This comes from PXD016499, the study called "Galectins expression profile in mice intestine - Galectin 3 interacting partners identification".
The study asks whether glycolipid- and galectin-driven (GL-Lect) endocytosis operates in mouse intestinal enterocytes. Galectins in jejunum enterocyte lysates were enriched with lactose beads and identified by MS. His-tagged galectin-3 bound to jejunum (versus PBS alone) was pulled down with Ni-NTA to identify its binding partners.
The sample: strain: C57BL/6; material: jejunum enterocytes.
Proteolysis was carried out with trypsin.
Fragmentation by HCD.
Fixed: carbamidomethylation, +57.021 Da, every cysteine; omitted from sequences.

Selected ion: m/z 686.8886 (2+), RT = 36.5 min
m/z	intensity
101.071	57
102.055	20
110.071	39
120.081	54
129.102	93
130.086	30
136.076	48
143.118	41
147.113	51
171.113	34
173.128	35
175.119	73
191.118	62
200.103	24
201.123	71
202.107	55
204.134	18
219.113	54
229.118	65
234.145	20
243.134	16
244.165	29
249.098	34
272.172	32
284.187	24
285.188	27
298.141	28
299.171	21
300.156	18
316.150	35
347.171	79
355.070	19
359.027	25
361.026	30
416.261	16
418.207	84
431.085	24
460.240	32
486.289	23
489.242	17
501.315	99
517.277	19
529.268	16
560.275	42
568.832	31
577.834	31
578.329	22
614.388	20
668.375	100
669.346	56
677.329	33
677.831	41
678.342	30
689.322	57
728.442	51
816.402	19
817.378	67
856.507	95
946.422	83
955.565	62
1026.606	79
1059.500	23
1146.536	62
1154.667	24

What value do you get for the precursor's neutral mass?
First m/z − 1.00728, then × 2: 1371.763 Da.

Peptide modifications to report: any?
No, nothing to report.

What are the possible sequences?
AFQAVQNLPTRK, 99%

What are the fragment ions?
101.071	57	imm(Q)
102.055	20	?
110.071	39	?
120.081	54	imm(F)
129.102	93	y1-H2O+
130.086	30	y1-NH3+
136.076	48	?
143.118	41	?
147.113	51	y1+
171.113	34	?
173.128	35	?
175.119	73	?
191.118	62	a2+
200.103	24	?
201.123	71	?
202.107	55	?
204.134	18	?
219.113	54	b2+
229.118	65	?
234.145	20	?
243.134	16	?
244.165	29	?
249.098	34	?
272.172	32	?
284.187	24	?
285.188	27	?
298.141	28	?
299.171	21	QAV internal
300.156	18	?
316.150	35	?
347.171	79	b3+
355.070	19	?
359.027	25	?
361.026	30	?
416.261	16	?
418.207	84	b4+
431.085	24	?
460.240	32	?
486.289	23	?
489.242	17	?
501.315	99	y4+
517.277	19	b5+
529.268	16	?
560.275	42	?
568.832	31	y10-H2O++
577.834	31	y10++
578.329	22	?
614.388	20	?
668.375	100	?
669.346	56	?
677.329	33	?
677.831	41	?
678.342	30	?
689.322	57	?
728.442	51	y6+
816.402	19	?
817.378	67	?
856.507	95	y7+
946.422	83	?
955.565	62	y8+
1026.606	79	y9+
1059.500	23	?
1146.536	62	?
1154.667	24	y10+
Likely interfering peptide: VESLEQEAANER, charge 2, m/z 687.83; its peaks: y1+ 175.12, b2+ 229.12, b3+ 316.15, y4+ 489.24, y5+ 560.28, y6+ 689.32, y7+ 817.38, y8+ 946.42, y9+ 1059.50, y10+ 1146.54